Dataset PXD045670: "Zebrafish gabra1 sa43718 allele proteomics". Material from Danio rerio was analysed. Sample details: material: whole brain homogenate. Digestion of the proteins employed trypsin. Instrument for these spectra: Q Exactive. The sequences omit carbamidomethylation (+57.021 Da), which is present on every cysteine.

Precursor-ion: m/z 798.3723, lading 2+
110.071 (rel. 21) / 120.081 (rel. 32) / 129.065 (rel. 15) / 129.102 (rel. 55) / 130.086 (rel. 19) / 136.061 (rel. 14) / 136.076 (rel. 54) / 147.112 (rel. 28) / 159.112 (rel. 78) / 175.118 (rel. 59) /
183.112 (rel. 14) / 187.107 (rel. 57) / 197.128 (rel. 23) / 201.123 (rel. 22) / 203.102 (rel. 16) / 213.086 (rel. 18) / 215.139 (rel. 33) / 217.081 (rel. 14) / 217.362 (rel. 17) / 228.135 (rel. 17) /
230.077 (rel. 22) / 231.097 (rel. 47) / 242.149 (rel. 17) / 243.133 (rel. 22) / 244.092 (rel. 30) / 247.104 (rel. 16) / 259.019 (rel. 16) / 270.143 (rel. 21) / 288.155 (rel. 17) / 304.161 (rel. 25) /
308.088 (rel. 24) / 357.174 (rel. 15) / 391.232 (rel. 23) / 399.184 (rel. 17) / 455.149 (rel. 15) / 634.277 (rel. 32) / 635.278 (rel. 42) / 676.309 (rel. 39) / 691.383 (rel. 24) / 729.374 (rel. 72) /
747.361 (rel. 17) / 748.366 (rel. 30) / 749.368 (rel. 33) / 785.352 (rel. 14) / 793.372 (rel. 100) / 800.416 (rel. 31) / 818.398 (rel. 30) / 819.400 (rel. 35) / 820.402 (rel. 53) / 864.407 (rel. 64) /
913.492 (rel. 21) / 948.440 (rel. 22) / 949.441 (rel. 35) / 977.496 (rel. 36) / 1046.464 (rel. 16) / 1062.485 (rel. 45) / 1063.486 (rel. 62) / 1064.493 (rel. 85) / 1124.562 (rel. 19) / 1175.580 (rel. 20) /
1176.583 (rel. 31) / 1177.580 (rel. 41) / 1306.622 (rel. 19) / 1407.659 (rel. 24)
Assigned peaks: immonium F (120.081) | y1-H2O+ (129.102) | y1-NH3+ (130.086) | y1+ (147.112) | b3+ (230.077) | b6-NH3+ (455.149) | y7-CH4SO+ (729.374) | b9-H2O+ (785.352) | y7+ (793.372) | y8-CH4SO+ (800.416) | y8+ (864.407) | y9-CH4SO+ (913.492) | y9+ (977.496) | y10+ (1124.562)
Likeliest peptide: GGDQGGFLAPSSDM(+15.99)IK
Estimated confidence: 0.90
Elemental formula: C67H106N18O25S | Calculated monoisotopic mass: 1594.7297 Da | Error: +0.2 ppm | Share of listed intensity explained: 26% | Cleavages seen: 6 of 15 | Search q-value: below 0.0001 | Source protein: Secretogranin-2b (scg2b, A0JMK6) | Residues: 38-53 | Measured neutral mass: 1594.730 Da | Residues whose order the peaks leave open: G1-D3, Q4-G6, P10-I15